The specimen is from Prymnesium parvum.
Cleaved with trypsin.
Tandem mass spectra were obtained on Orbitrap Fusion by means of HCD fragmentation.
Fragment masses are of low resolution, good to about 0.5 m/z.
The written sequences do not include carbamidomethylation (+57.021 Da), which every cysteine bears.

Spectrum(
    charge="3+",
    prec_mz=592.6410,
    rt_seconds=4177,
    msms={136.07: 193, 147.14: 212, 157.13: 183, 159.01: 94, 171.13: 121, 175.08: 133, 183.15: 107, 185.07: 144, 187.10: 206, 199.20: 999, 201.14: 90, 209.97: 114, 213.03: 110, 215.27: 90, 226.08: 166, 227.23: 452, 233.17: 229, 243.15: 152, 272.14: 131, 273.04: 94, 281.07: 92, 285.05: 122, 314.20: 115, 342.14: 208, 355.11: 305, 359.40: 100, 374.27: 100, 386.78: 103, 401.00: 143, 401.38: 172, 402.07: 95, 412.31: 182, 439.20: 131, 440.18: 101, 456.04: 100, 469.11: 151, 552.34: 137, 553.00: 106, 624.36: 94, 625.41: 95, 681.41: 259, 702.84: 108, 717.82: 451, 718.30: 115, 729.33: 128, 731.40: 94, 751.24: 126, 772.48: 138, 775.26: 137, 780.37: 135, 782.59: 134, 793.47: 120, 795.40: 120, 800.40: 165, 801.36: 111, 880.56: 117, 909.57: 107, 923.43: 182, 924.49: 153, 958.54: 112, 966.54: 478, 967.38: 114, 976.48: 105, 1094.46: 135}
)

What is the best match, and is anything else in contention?
LLDPENKGEVELYTR
Confidence in the match: 99%

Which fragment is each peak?
136.07 (imm Y); 157.13 (y1-H2O); 175.08 (y1); 199.20 (a2); 227.23 (b2); 314.20 (a3); 342.14 (b3); 439.20 (y3 or b4); 552.34 (y4); 681.41 (y5); 717.82 (y12^2); 751.24 (b13^2); 780.37 (y6); 909.57 (y7); 966.54 (y8); 967.38 (y8 iso1)

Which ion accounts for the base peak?
m/z 199.20 is labelled a2, which refers to the first 2 residues (LL), charge 1+, minus CO.